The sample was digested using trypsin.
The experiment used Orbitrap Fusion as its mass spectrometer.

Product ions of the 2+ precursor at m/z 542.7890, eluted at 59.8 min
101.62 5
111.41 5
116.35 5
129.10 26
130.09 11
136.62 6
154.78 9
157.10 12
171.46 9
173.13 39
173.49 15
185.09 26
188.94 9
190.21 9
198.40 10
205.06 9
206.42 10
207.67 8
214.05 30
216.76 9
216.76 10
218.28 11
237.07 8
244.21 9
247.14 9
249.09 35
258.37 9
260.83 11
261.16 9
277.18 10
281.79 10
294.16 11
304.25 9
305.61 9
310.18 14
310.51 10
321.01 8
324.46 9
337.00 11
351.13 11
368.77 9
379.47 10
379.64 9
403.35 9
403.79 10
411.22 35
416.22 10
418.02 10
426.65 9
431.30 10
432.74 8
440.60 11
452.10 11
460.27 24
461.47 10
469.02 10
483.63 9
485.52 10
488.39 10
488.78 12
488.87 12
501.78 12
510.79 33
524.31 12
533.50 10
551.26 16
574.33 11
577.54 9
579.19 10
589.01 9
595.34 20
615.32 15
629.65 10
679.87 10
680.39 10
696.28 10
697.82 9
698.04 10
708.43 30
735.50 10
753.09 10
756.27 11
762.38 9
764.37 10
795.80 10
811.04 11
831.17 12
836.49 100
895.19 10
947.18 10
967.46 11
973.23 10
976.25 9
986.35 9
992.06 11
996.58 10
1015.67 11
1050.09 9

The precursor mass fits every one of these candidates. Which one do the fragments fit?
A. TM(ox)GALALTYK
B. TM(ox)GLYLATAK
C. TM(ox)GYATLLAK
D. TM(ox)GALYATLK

Choose A, TM(ox)GALALTYK.

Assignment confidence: 0.99
Fragment matches: y1-H2O at 129.10; y1-NH3 at 130.09; b2-CH4SO at 185.09; b2 at 249.09; y2 at 310.18; y3 at 411.22; parent-CH4SO 2+ at 510.79; y4 at 524.31; y5 at 595.34; y6 at 708.43; y8 at 836.49